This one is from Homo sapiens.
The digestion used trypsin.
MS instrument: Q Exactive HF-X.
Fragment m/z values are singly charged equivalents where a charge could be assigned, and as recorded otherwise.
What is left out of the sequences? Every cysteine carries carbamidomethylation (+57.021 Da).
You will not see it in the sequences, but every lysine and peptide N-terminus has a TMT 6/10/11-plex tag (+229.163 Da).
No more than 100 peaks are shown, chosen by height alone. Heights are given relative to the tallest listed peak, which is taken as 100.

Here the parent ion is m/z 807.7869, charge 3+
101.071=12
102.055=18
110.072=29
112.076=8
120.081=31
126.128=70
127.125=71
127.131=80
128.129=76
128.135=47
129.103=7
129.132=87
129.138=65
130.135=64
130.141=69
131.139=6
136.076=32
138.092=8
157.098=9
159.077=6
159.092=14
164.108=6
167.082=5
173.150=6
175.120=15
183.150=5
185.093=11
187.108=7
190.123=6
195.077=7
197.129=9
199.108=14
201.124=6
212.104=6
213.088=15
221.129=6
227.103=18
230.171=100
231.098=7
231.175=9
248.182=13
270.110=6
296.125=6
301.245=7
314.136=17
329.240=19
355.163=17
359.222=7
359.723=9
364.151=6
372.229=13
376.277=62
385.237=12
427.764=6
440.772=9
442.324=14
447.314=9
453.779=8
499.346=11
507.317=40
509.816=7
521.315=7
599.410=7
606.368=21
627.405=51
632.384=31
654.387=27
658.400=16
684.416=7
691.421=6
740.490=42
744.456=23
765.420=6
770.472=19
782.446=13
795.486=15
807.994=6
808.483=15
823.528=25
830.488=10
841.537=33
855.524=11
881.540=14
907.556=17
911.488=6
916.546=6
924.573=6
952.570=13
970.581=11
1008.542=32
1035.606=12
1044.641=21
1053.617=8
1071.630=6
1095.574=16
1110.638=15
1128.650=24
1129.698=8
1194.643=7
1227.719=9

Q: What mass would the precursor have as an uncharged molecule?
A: In daltons, 2420.339, from (m/z − 1.00728) × 3.

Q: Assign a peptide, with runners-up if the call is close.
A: VLGQLTETGVVSPEQFMK
Certainty: 0.99

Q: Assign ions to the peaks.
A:
376.277 → y1
507.317 → y2
654.387 → y3
782.446 → y4
911.488 → y5
1008.542 → y6
1095.574 → y7
1194.643 → y8
329.240 → b1
442.324 → b2
499.346 → b3
627.405 → b4
740.490 → b5
841.537 → b6
970.581 → b7
1071.630 → b8
1128.650 → b9
1227.719 → b10
765.420 → y4-NH3
823.528 → b6-H2O
952.570 → b7-H2O
1053.617 → b8-H2O
1110.638 → b9-H2O
301.245 → a1
599.410 → a4
296.125 → internal-SPE-H2O
314.136 → internal-SPE
355.163 → internal-PEQ
101.071 → Imm-Q
102.055 → Imm-E
120.081 → Imm-F
230.171 → cleaved tag
126.128 → reporter ion
127.125 → reporter ion
127.131 → reporter ion
128.129 → reporter ion
128.135 → reporter ion
129.132 → reporter ion
129.138 → reporter ion
130.135 → reporter ion
130.141 → reporter ion
131.139 → reporter ion
231.175 → cleaved tag iso1

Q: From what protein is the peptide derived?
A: Glucosamine 6-phosphate N-acetyltransferase (GNPNAT1, Q96EK6), residues 56 to 73.

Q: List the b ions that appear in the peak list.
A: b1, b2, b3, b4, b5, b6, b7, b8, b9 and b10.